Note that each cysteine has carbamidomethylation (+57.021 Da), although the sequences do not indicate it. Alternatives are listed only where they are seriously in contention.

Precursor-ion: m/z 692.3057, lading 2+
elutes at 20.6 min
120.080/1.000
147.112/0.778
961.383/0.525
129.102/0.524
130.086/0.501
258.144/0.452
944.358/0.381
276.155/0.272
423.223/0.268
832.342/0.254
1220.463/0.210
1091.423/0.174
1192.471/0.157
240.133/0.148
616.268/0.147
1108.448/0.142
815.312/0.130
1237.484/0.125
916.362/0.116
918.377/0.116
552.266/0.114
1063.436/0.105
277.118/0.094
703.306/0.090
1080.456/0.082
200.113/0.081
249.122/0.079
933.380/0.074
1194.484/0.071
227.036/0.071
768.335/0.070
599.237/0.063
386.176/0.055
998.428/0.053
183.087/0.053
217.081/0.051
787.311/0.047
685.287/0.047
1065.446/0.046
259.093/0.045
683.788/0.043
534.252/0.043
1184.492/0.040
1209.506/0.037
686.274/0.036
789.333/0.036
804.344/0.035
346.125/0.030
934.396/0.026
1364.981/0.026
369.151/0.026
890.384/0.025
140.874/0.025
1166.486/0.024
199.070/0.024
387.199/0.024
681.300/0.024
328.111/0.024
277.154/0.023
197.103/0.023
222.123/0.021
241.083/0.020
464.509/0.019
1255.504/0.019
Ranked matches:
* [+43.0058]-RGETESEEFEK - high
Elemental formula: C56H86N16O25; Mass error: +1.3 ppm; Intensity explained: 85%; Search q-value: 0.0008
Interpreted peaks:
mz,ion
147.112,y1
276.155,y2
423.223,y3
552.266,y4
681.300,y5
768.335,y6
998.428,y8
1184.492,y10
200.113,b1
386.176,b3
616.268,b5
703.306,b6
832.342,b7
961.383,b8
1108.448,b9
1237.484,b10
129.102,y1-H2O
130.086,y1-NH3
258.144,y2-H2O
534.252,y4-H2O
1166.486,y10-H2O
369.151,b3-NH3
599.237,b5-NH3
685.287,b6-H2O
686.274,b6-NH3
815.312,b7-NH3
944.358,b8-NH3
1091.423,b9-NH3
1220.463,b10-NH3
804.344,a7
1080.456,a9
1209.506,a10
683.788,parent-NH3++
199.070,ES-H2O internal
217.081,ES internal
241.083,EE-H2O internal
249.122,EF-CO internal
259.093,EE internal
277.118,EF internal
328.111,ESE-H2O internal
346.125,ESE internal
120.080,immonium F

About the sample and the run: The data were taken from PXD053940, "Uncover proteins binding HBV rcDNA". The specimen is from Homo sapiens. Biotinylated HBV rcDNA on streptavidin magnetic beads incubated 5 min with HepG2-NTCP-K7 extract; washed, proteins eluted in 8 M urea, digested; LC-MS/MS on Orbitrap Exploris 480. Experimental condition: strain: HepG2-NTCP-K7; material: cell extract; time: 5 min; extract: streptavidin bead pull-down, urea elution. The protease here was trypsin. Instrument: Orbitrap Exploris 480 (fragmentation by HCD).